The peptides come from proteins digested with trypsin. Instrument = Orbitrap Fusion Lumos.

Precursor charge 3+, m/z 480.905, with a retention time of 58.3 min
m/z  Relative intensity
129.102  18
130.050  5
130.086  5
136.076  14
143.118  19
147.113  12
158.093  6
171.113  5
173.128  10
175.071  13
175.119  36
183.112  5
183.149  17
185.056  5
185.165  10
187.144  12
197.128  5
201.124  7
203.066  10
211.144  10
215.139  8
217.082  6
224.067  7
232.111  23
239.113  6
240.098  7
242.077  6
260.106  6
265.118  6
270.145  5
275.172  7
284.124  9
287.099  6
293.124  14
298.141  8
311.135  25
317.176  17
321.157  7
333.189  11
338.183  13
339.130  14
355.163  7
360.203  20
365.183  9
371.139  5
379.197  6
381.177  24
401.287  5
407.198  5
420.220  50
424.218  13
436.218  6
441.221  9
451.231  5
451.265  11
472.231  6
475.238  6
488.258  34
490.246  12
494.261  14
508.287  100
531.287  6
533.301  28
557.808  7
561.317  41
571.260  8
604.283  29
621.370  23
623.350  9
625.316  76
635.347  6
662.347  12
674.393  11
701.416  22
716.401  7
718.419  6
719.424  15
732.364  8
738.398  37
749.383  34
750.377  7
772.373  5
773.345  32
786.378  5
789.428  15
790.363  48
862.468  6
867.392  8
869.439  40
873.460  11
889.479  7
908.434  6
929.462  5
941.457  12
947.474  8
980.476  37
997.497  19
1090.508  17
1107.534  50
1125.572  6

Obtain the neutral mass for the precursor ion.
That works out to 1439.693 Da: (m/z − 1.00728) × 3.

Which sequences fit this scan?
DSLQQMLHQGQR, probability 0.99

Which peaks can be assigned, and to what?
158.093 is y1-NH3, 175.071 is a2, 175.119 is y1, 185.056 is b2-H2O, 203.066 is b2, 298.141 is b3-H2O, 360.203 is y3, 488.258 is y4, 625.316 is y5, 738.398 is y6, 869.439 is y7, 980.476 is y8-NH3, 997.497 is y8, 1125.572 is y9
Looks chimeric with: LPPADPTSEISGTR/3 at m/z 480.92, with 211.144 is b2, 333.189 is y3, 420.220 is y4, 494.261 is b5, 533.301 is y5, 662.347 is y6, 749.383 is y7, 908.434 is b9, 947.474 is y9